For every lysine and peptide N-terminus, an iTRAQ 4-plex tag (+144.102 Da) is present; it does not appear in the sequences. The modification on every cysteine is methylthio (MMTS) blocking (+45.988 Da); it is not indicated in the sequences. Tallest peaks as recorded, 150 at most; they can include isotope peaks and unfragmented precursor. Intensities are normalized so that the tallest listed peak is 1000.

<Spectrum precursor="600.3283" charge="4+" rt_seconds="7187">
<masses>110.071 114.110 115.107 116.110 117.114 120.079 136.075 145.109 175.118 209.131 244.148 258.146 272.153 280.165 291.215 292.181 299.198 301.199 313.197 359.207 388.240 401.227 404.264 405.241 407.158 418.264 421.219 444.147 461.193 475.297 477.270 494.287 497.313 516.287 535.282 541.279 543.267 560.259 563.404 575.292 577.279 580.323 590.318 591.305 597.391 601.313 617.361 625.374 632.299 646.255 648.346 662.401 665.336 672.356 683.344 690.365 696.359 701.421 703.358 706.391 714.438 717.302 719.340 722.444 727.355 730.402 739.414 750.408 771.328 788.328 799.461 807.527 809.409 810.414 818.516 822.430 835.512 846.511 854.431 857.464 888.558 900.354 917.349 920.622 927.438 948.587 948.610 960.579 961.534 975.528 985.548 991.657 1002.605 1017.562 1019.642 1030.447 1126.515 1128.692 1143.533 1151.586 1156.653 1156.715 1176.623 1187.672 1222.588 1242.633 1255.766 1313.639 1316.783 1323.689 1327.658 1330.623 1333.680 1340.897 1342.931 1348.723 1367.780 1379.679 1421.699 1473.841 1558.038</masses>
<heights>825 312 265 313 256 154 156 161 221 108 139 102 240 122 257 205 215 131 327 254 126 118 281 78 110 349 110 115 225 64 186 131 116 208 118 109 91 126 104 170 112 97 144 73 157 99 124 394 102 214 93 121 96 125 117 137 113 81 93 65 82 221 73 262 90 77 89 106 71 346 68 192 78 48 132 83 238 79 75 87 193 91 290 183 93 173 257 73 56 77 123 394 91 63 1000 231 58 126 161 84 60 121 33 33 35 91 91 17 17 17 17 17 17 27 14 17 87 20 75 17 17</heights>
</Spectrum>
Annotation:
m/z 175.118: y1
m/z 646.255: y5
m/z 717.302: y6
m/z 788.328: y7
m/z 917.349: y8
m/z 1030.447: y9
m/z 1143.533: y10
m/z 1379.679: y12
m/z 313.197: b4^2
m/z 722.444: b5
m/z 835.512: b6
m/z 418.264: b6^2
m/z 948.610: b7
m/z 1019.642: b8
m/z 1156.715: b9
m/z 1255.766: b10
m/z 444.147: y3-NH3
m/z 900.354: y8-NH3
m/z 1126.515: y10-NH3
m/z 1002.605: b8-NH3
m/z 960.579: b17-H2O^2
m/z 807.527: a6
m/z 110.071: H immonium
m/z 145.109: cleaved tag
m/z 114.110: reporter
m/z 115.107: reporter
m/z 116.110: reporter
m/z 117.114: reporter
Peptide matches:
1) RPVQPILAHVLIEAAGQHCR - confident
Modifications: only the fixed ones | Molecular formula: C102[13C]3H176N33[15N]O26S2 | Explained intensity: 41% | Measured neutral mass: 2397.284 Da

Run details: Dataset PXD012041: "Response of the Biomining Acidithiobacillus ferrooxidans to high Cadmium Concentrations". The sample is from Acidithiobacillus ferrooxidans ATCC 53993. The study asks how the biomining acidophile Acidithiobacillus ferrooxidans ATCC 53993 copes with high cadmium concentrations. Cells grown without cadmium, cells adapted to 100 mM CdSO4 and cells given a 60 min shock in 75 mM CdSO4 were compared by iTRAQ 4-plex quantitative proteomics. The three labelled samples were pooled into one mix, which was injected three times as technical replicates. Conditions of this sample: strain: ATCC 53993; material: cells; itraq mix: control (114), adapted to 100 mM CdSO4 (115), 60 min shock in 75 mM CdSO4 (116). Proteins were subjected to digestion with trypsin. MS/MS acquired on TripleTOF 5600.